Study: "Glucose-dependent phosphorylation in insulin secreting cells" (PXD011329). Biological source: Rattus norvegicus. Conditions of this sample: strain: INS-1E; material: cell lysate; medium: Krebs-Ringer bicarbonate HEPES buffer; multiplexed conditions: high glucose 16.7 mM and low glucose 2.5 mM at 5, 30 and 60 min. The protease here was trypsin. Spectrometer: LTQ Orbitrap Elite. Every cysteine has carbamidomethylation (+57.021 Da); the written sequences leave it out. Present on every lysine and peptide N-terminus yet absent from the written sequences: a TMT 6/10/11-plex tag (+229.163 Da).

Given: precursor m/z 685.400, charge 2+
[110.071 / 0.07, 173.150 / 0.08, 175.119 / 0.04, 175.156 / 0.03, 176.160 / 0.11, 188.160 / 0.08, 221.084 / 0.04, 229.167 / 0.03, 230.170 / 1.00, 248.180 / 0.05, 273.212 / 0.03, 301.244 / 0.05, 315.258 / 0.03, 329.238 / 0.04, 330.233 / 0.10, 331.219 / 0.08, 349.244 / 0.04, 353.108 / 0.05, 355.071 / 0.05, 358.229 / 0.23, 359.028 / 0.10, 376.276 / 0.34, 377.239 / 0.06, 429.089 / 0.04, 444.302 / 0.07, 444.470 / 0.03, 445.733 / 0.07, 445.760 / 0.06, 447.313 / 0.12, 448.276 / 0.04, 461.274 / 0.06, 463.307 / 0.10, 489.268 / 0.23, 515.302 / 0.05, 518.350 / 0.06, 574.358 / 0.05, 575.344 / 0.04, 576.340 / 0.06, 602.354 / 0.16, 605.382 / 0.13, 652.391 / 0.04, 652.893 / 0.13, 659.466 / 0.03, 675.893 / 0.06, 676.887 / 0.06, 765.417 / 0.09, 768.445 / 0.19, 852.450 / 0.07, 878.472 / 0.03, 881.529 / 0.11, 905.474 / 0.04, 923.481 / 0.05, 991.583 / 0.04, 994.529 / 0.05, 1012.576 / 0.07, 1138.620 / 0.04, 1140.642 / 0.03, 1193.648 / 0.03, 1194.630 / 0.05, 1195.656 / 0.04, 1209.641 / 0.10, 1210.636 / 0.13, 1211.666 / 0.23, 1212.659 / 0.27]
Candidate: QMIYSAAK
ID confidence: 99%
Monoisotopic mass: 1368.7841 Da; Bonds covered: 7 of 7; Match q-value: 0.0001
Matched peaks:
ion	m/z
tag ion	230.170
a1	330.233
b1	358.229
y1	376.276
y2	447.313
a2	461.274
b2	489.268
y3	518.350
a3	574.358
b3	602.354
y4	605.382
parent-NH3++	676.887
b4	765.417
y5	768.445
b5	852.450
y6	881.529
b6-H2O	905.474
b6	923.481
b7	994.529
y7	1012.576